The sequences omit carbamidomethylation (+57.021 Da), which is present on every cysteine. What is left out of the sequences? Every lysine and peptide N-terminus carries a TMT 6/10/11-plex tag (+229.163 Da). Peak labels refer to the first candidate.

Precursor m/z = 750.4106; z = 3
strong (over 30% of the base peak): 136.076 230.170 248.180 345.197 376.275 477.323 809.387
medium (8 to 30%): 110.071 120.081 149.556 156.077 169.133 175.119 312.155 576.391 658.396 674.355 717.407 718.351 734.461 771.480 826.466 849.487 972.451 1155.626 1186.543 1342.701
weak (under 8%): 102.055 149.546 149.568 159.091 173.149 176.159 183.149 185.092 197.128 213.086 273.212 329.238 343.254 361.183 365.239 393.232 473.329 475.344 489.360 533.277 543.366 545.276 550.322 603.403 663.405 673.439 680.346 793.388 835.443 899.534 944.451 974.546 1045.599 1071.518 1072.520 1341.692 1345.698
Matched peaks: 376.275: y1 +K, 489.360: y2 +L, 603.403: y3 +N, 974.546: y7, 543.366: b3 +TVL, 658.396: b4 +D, 771.480: b5 +L, 899.534: b6 +Q, 102.055: Imm-E, 230.170: intact tag
Hits:
  TVLDLQSSMAGANENLK - good
Modified residues: only the fixed ones | Formula: C90[13C]8H167N23[15N]2O32S | Precursor mass error: -1.7 ppm | Explained intensity: 26% | Bond coverage: 8 of 16 | Source protein: EMILIN-2 (EMILIN2, A0A0B8RTQ8) | Precursor neutral mass: 2248.210 Da

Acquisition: The sample under study is from Sus scrofa domesticus. Conditions of this sample: strain: Large White; material: myocardial tissue. The proteins were cleaved with trypsin. Instrument: Orbitrap Fusion, HCD.